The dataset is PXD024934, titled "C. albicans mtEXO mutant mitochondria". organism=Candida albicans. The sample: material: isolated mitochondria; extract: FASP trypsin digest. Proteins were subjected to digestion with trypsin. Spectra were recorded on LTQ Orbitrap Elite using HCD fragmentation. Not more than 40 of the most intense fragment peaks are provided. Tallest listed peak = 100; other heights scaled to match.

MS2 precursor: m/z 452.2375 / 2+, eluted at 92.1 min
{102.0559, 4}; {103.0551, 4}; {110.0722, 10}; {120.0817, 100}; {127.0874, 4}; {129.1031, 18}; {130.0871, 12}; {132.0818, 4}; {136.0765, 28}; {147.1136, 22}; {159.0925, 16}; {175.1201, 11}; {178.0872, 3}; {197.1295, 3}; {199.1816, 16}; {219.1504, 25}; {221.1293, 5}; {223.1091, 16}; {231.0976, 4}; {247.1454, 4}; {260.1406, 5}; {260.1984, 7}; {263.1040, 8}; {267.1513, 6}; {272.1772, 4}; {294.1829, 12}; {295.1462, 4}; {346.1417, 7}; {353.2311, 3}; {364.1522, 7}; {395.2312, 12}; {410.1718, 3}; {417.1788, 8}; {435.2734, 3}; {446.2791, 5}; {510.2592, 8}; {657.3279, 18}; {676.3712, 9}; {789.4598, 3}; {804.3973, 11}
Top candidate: VFFDTFK
Estimated probability: 99%
Molecular formula: C46H62N8O11
Theoretical neutral mass: 902.4538 Da
Share of listed intensity explained: 61%
Backbone bonds with an ion: 6 of 6
Order taken from the database: none
Fragment assignments: immonium F 120.0817, y1-H2O 129.1031, y1-NH3 130.0871, y1 147.1136, a2 219.1504, b2 247.1454, internal FD 263.1040, internal FF-CO 267.1513, y2 294.1829, internal FF 295.1462, internal FDT-H2O 346.1417, internal FDT 364.1522, y3 395.2312, internal FFD 410.1718, y4 510.2592, y5 657.3279, y6 804.3973